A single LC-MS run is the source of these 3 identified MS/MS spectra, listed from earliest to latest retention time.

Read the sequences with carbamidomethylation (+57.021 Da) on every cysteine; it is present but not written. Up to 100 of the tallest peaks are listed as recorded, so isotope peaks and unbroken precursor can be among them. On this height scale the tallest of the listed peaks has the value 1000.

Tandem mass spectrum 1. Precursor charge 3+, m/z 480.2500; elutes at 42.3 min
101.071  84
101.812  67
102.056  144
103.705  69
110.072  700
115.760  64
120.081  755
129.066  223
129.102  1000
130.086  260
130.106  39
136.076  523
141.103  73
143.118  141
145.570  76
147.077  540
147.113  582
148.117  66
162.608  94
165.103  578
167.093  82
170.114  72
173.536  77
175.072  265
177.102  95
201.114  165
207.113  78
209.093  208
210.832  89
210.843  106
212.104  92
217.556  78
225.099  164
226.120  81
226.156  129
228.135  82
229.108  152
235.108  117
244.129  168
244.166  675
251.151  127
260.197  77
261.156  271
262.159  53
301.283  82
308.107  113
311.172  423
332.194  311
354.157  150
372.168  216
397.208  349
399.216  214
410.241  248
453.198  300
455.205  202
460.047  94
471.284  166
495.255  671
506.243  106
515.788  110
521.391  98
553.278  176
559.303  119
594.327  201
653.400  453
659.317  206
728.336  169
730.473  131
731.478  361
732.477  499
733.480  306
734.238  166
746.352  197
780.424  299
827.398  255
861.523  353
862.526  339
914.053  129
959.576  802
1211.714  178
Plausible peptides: {"SSFSHLSVVYANK": "confident"}
Modified residues: none; Molecular formula: C65H99N17O20; Matched intensity: 43%; Order not fixed by the main ion series: H5-L6
Interpreted peaks: 129.10 [y1-H2O] | 120.08 [Imm-F] | 110.07 [Imm-H] | 495.26 [y4] | 147.11 [y1] | 147.08 [a2] | 136.08 [Imm-Y] | 332.19 [y3] | 780.42 [y7] | 261.16 [y2] | 175.07 [b2] | 130.09 [y1-NH3] | 827.40 [b8-H2O] | 372.17 [internal-FSH] | 659.32 [b6] | 594.33 [y5] | 746.35 [b7] | 728.34 [b7-H2O] | 244.13 [y2-NH3] | 354.16 [internal-FSH-H2O] | 559.30 [y10++] | 515.79 [y9++] | 148.12 [y1 isotope] | 262.16 [y2 isotope] | 130.11 [y1-H2O isotope]

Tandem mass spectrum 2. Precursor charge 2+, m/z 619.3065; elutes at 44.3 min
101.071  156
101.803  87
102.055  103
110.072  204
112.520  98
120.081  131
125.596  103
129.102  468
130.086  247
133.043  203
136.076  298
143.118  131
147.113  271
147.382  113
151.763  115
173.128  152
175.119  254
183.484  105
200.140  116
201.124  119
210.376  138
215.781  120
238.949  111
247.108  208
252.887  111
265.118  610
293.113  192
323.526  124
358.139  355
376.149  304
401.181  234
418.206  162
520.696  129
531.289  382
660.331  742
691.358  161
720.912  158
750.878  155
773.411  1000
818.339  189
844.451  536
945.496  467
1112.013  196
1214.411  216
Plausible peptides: {"EYTAIELNER": "confident"}
Modified residues: none; Molecular formula: C53H84N14O20; Matched intensity: 50%; Order not fixed by the main ion series: E1-Y2, N8-E9
Interpreted peaks: 773.41 [y6] | 660.33 [y5] | 265.12 [a2] | 844.45 [y7] | 945.50 [y8] | 531.29 [y4] | 376.15 [b3-H2O] | 136.08 [Imm-Y] | 175.12 [y1] | 401.18 [y3-NH3] | 293.11 [b2] | 418.21 [y3] | 102.06 [a1]

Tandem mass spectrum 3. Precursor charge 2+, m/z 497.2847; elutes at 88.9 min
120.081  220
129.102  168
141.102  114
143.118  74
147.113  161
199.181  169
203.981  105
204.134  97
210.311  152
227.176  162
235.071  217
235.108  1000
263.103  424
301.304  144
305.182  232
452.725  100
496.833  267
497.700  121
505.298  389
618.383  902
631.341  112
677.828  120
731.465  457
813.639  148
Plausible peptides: {"DFIISLTGK": "confident"}
Modified residues: none; Molecular formula: C46H76N10O14; Matched intensity: 72%; Order not fixed by the main ion series: D1-F2, S5-L6
Interpreted peaks: 235.11 [a2] | 618.38 [y6] | 731.47 [y7] | 263.10 [b2] | 505.30 [y5] | 305.18 [y3] | 120.08 [Imm-F] | 199.18 [internal-II-CO] | 129.10 [y1-H2O] | 227.18 [internal-II] | 147.11 [y1] | 204.13 [y2]

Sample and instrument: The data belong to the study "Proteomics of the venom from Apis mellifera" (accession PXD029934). Biological source: Apis mellifera. Sample details: material: crude venom. Cleaved with trypsin. Instrument for these spectra: Q Exactive HF-X.